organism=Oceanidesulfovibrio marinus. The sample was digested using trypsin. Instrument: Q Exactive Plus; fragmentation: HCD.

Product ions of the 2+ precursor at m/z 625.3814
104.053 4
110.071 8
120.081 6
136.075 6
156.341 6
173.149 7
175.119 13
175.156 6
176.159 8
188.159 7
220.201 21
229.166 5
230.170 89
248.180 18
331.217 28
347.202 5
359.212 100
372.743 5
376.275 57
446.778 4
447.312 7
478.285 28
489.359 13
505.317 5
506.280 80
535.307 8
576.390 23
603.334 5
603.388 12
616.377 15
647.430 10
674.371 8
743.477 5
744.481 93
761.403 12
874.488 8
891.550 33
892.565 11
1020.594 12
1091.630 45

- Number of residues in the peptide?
  The peptide has 7 residues.

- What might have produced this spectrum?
  (+229.16)-EFPASLK(+229.16)
P(correct): 99%

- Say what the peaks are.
  - immonium F, 120.081
- cleaved tag, 230.170
- a1, 331.217
- b1, 359.212
- y5 2+, 372.743
- y1, 376.275
- a2, 478.285
- y2, 489.359
- b2, 506.280
- y3, 576.390
- b3, 603.334
- precursor-H2O 2+, 616.377
- y4, 647.430
- b4, 674.371
- y5, 744.481
- b5, 761.403
- b6, 874.488
- y6, 891.550

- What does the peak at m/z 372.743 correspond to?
  m/z 372.743 = y5 2+; the last 5 residues (PASLK), charge 2+.

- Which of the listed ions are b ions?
  b1, b2, b3, b4, b5 and b6.